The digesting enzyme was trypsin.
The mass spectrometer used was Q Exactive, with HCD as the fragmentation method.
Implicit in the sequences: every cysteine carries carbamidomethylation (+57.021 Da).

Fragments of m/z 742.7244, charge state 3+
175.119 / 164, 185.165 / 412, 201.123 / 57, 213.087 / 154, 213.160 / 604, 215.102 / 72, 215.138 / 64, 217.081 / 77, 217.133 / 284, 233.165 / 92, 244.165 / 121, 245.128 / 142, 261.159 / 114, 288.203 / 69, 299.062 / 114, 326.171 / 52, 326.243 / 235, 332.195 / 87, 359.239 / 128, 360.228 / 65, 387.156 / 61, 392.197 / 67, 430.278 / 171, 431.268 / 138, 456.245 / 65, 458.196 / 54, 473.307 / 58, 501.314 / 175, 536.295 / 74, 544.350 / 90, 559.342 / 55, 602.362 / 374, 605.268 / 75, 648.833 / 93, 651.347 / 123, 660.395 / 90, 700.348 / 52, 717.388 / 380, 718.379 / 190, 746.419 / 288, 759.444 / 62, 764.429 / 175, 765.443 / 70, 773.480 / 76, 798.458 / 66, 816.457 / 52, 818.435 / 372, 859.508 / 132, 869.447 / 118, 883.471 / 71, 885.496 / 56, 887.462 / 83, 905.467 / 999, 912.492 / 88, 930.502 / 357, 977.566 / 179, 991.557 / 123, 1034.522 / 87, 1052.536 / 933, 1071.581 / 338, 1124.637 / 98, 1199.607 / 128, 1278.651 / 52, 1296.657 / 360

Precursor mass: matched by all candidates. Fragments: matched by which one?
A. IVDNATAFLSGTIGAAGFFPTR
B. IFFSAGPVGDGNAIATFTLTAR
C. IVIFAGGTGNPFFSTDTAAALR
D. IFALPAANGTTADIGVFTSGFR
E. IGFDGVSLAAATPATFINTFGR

Answer: C, IVIFAGGTGNPFFSTDTAAALR. How many b and y ions match? 2 for A, 2 for B, 20 for C, 4 for D and 1 for E.

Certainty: 99%
Marked peaks:
175.119	y1
185.165	a2
213.160	b2
217.081	int TD
217.133	int PF-CO
233.165	int IF-CO
245.128	int PF
261.159	int IF
288.203	y2
326.243	b3
332.195	int IFA
359.239	y3
360.228	int VIF
392.197	int PFF
430.278	y4
431.268	int VIFA
473.307	b4
501.314	y5
544.350	b5
602.362	y6
648.833	y12++
717.388	y7
759.444	b8
816.457	b9
818.435	y8
887.462	y9-H2O
905.467	y9
912.492	b10-H2O
930.502	b10
1034.522	y10-H2O
1052.536	y10
1199.607	y11
1278.651	y12-H2O
1296.657	y12
Looks chimeric with: HILESAILGGYPDLPEVFVR, charge 3, m/z 742.41; its peaks: b6 651.347, y6 746.419, b7 764.429, y7 859.508, b10 991.557, y9 1071.581